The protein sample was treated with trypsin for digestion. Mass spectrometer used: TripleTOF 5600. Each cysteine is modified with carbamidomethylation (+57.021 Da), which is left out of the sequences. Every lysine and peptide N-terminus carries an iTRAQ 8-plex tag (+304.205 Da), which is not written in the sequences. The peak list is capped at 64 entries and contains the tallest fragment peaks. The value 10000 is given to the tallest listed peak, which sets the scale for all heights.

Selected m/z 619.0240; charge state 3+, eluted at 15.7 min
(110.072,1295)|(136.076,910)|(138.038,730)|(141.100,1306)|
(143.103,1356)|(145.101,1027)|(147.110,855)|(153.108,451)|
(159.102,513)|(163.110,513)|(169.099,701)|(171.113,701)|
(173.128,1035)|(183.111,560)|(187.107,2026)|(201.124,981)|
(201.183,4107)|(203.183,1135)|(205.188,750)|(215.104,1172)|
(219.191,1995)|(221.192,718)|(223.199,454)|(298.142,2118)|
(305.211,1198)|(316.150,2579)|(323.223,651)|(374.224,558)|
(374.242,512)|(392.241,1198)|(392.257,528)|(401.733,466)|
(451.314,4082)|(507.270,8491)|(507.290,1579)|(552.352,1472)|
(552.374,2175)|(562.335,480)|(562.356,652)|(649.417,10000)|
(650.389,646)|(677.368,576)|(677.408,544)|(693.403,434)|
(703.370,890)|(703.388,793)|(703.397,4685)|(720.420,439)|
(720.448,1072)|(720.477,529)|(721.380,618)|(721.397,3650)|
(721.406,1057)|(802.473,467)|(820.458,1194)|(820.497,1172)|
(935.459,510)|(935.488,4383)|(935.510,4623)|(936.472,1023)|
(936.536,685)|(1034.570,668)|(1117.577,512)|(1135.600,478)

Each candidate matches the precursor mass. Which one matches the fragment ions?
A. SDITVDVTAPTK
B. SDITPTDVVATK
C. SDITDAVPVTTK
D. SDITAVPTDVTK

A: SDITVDVTAPTK.

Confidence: 99%
Peak assignments: 305.211 [whole tag]; 316.150 [int(TVD)]; 392.241 [b1]; 451.314 [y1]; 507.270 [b2]; 552.374 [y2]; 649.417 [y3]; 693.403 [a4]; 703.397 [b4-H2O]; 720.448 [y4]; 721.406 [b4]; 802.473 [b5-H2O]; 820.458 [b5]; 935.488 [b6]; 1034.570 [b7]; 1117.577 [b8-H2O]; 1135.600 [b8]